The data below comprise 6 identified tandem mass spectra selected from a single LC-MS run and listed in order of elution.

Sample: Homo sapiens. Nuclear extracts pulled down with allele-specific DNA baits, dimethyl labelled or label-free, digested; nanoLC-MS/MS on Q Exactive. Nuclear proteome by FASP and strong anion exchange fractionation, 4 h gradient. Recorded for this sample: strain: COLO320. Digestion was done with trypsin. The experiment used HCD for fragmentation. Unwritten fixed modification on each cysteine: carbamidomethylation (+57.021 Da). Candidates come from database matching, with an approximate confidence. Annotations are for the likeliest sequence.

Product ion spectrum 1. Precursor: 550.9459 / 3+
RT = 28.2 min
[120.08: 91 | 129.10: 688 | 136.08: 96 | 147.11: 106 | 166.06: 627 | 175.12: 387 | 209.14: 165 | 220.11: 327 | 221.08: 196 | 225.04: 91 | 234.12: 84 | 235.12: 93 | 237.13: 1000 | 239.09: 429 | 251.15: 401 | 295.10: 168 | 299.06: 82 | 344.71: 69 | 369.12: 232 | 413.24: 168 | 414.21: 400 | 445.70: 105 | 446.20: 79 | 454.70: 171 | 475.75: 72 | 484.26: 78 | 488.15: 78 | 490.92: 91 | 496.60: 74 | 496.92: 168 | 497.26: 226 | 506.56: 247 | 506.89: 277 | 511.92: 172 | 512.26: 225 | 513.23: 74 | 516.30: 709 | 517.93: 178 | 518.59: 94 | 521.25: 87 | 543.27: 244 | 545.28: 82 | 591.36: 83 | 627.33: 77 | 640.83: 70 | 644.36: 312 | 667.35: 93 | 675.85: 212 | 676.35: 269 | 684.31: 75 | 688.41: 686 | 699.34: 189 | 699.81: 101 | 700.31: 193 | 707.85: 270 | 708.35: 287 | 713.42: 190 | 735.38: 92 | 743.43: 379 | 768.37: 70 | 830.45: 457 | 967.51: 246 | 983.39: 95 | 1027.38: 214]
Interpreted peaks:
  175.12 y1
  516.30 y4
  644.36 y5
  743.43 y6
  830.45 y7
  967.51 y8
  484.26 y8^2
  707.85 y12^2
  517.93 y13^3
  237.13 b2
  684.31 b6
  454.70 b8^2
  627.33 y5-NH3
  675.85 y12-CH4SO^2
  445.70 b8-H2O^2
  209.14 a2
  676.35 y12-CH4SO^2 isotope
  708.35 y12^2 isotope
Matches:
1) VHAM(ox)TQHSVQPMLR 99%
From protein: Zinc finger homeobox protein 3 (ZFHX3, Q15911)

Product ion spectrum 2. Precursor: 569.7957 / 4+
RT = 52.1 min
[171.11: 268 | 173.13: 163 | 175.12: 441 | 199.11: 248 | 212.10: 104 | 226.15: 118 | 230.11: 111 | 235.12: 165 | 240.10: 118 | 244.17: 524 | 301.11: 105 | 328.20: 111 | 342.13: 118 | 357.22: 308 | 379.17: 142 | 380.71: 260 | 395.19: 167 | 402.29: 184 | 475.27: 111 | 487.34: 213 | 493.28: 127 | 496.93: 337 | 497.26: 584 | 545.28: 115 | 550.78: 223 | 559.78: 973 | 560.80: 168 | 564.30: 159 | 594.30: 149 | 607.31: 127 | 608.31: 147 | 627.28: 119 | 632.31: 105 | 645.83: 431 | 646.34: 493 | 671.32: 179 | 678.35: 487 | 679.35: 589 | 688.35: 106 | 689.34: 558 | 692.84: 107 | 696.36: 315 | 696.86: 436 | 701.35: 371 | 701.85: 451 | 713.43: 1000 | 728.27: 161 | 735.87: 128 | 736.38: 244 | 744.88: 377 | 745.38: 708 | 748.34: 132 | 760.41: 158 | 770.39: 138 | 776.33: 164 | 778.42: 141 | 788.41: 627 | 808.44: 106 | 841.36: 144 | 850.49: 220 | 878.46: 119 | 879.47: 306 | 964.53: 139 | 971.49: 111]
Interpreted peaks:
  175.12 y1
  487.34 y4
  713.43 y6
  357.22 y6^2
  850.49 y7
  964.53 y8
  564.30 y9^2
  645.83 y10^2
  696.36 y11^2
  744.88 y12^2
  496.93 y12^3
  379.17 b4
  632.31 b7
  689.34 b8
  788.41 b9
  701.35 b20^3
  735.87 y12-H2O^2
  736.38 y12-NH3^2
  671.32 b8-H2O
  770.39 b9-H2O
  760.41 a9
  545.28 internal-PHPGVG
  776.33 internal-PTYYNH
  497.26 y12^3 isotope
  646.34 y10^2 isotope
  696.86 y11^2 isotope
Matches:
1) GSPHPGVGVPTYYNHPEALKR 99%
From protein: Mitotic deacetylase-associated SANT domain protein (MIDEAS, Q6PJG2)

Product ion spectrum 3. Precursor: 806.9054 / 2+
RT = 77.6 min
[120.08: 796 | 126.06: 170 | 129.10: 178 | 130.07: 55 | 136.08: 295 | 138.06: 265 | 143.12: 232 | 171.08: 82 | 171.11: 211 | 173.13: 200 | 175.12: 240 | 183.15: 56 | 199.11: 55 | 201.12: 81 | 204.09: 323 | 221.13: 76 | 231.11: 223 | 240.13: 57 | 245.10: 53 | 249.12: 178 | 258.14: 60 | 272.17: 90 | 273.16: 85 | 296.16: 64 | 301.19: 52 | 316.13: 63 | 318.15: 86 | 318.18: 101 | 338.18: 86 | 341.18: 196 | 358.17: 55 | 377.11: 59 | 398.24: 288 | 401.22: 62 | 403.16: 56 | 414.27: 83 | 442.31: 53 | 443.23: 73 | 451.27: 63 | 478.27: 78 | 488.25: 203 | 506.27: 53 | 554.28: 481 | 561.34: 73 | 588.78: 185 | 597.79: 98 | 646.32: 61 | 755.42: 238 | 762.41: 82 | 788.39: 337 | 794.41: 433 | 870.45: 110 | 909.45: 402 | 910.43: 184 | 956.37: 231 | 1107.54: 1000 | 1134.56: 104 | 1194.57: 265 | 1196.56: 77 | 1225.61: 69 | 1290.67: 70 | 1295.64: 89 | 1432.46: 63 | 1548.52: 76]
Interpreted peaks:
  175.12 y1
  338.18 y2
  451.27 y3
  794.41 y6
  909.45 y7
  1107.54 y9
  554.28 y9^2
  1194.57 y10
  597.79 y10^2
  1295.64 y11
  171.11 b2
  318.18 b3
  506.27 b5
  588.78 y10-H2O^2
  401.22 b4-H2O
  488.25 b5-H2O
  143.12 a2
  199.11 internal-PT
  221.13 internal-FT-CO
  231.11 internal-FT-H2O
  249.12 internal-FT
  120.08 imm F
  136.08 imm Y
Matches:
1) GIFTSPTN(deam)SQQLYR 95%
From protein: AT-rich interactive domain-containing protein 5B (ARID5B, Q14865)

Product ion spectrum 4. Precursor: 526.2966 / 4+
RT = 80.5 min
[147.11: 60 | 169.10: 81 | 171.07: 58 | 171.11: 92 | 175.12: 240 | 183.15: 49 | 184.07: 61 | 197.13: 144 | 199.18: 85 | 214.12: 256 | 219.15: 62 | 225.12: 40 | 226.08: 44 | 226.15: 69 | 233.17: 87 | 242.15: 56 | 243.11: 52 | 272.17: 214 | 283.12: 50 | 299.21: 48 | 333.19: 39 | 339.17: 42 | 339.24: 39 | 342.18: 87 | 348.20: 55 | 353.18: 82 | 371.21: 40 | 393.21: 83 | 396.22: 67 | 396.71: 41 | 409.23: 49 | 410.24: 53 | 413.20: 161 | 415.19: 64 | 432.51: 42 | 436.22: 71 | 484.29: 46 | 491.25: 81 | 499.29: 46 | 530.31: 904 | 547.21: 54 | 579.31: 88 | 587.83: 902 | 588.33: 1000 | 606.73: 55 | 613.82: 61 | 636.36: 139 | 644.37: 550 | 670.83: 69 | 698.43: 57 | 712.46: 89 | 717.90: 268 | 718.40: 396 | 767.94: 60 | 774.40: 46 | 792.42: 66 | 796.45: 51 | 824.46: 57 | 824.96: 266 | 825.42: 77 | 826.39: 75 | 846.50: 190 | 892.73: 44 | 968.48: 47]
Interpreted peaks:
  175.12 y1
  636.36 y5
  846.50 y7
  530.31 y9^2
  587.83 y10^2
  644.37 y11^2
  717.90 y12^2
  824.46 y15^2
  214.12 b2
  342.18 b3
  579.31 y10-NH3^2
  171.11 internal-LG
  242.15 internal-QL
  243.11 internal-NQ
  588.33 y10^2 isotope
  718.40 y12^2 isotope
Matches:
1) VNQLGGVFIN(deam)GRPLPNHIR 99%

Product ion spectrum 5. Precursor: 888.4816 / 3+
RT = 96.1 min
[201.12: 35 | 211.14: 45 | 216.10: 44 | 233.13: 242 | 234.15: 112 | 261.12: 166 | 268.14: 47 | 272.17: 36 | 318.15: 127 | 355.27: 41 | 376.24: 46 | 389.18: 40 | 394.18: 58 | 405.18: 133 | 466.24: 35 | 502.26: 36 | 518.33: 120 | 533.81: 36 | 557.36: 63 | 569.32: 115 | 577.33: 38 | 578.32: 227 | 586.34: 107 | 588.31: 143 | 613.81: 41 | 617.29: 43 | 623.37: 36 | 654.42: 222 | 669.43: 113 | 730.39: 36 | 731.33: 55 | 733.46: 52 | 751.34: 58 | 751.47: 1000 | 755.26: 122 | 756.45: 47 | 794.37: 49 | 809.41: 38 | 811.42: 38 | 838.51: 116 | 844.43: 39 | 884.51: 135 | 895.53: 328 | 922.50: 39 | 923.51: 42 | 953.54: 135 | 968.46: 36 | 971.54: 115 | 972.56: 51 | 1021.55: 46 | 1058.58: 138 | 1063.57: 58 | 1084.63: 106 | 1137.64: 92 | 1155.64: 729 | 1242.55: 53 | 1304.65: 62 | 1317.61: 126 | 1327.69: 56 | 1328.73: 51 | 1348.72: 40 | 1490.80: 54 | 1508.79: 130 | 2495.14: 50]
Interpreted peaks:
  234.15 y2
  557.36 y5
  654.42 y6
  751.47 y7
  376.24 y7^2
  838.51 y8
  895.53 y9
  1058.58 y10
  1155.64 y11
  578.32 y11^2
  355.27 b3
  669.43 b6
  756.45 b7
  884.51 b9
  971.54 b10
  1084.63 b11
  586.34 b12^2
  1508.79 b15
  733.46 y7-H2O
  1137.64 y11-H2O
  569.32 y11-H2O^2
  953.54 b10-H2O
  533.81 b11-H2O^2
  577.33 b12-H2O^2
  1490.80 b15-H2O
  201.12 internal-LS
  211.14 internal-PL
  216.10 internal-SQ
  233.13 internal-YP-CO
  261.12 internal-YP
  318.15 internal-PYG
  405.18 internal-PYGS
  518.33 internal-PPPLI
Matches:
1) KLLSQVSGASLSSSYPYGSPPPLISK 99%
From protein: AT-rich interactive domain-containing protein 5B (ARID5B, Q14865)

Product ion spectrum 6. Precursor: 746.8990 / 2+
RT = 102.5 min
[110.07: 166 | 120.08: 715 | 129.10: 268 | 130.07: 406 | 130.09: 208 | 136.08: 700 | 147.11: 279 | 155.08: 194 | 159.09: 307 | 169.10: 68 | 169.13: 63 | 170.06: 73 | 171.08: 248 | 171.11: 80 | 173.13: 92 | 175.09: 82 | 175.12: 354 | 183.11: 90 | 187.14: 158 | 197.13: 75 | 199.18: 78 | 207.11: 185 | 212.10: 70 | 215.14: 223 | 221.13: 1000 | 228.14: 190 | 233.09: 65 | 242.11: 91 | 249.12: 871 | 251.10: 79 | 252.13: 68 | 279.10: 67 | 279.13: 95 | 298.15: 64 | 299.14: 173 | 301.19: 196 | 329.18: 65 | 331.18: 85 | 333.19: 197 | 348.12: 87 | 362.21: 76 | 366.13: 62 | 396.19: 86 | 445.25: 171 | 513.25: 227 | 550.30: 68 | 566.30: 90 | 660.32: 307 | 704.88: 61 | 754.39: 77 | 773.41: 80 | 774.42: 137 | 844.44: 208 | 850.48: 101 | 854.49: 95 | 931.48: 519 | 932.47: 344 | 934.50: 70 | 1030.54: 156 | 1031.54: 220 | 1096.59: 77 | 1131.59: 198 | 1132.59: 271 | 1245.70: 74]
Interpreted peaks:
  175.12 y1
  513.25 y4
  660.32 y5
  773.41 y6
  844.44 y7
  931.48 y8
  1030.54 y9
  1131.59 y10
  566.30 y10^2
  249.12 b2
  362.21 b3
  445.25 b4-H2O
  221.13 a2
  187.14 internal-IT-CO
  197.13 internal-IT-H2O
  215.14 internal-IT
  110.07 imm H
  120.08 imm F
  1132.59 y10 isotope
Matches:
1) TFITVSALFSHNR 99%